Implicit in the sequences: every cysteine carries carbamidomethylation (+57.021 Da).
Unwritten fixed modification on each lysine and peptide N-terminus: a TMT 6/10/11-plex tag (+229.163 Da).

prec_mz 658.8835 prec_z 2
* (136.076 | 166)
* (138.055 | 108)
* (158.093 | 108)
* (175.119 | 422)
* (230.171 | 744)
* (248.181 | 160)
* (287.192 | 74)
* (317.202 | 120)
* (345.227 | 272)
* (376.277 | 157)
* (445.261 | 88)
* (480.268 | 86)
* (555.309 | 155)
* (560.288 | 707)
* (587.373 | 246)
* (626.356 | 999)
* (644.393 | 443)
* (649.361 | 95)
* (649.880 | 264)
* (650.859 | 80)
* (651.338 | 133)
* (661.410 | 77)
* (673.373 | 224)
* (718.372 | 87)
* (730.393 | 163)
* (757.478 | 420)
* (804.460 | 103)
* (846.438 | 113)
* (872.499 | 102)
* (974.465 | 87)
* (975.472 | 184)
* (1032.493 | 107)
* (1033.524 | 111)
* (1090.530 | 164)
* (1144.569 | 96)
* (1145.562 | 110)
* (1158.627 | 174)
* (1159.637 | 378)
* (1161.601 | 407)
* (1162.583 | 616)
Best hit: SQDIGPGGK (secure)
Modifications: only the fixed ones | Molecular formula: C51[13C]8H99N13[15N]2O18 | Share of listed intensity explained: 39% | Bond coverage: 6 of 8 | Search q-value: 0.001 | Protein: Myeloid-derived growth factor (Mydgf, A0A8I5ZTQ0) | Residues: 45-53 | Neutral mass: 1315.752 Da | Stretches of unproven order: P6-G8
What each peak is: whole tag (230.171), b1 (317.202), y1 (376.277), b2 (445.261), b3 (560.288), y4 (587.373), y5 (644.393), parent-H2O++ (649.880), b4 (673.373), b5 (730.393), y6 (757.478), y7 (872.499)

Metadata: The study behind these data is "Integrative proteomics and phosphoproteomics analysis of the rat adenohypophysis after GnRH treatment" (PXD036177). The sample was sourced from Rattus norvegicus. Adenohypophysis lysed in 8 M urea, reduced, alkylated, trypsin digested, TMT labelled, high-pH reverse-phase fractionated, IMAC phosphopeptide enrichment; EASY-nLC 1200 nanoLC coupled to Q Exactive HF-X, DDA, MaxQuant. Recorded for this sample: material: adenohypophysis; multiplexed conditions: negative control and GnRH (gonadorelin) treated. The sample was digested using trypsin. The peptide ions were fragmented by HCD.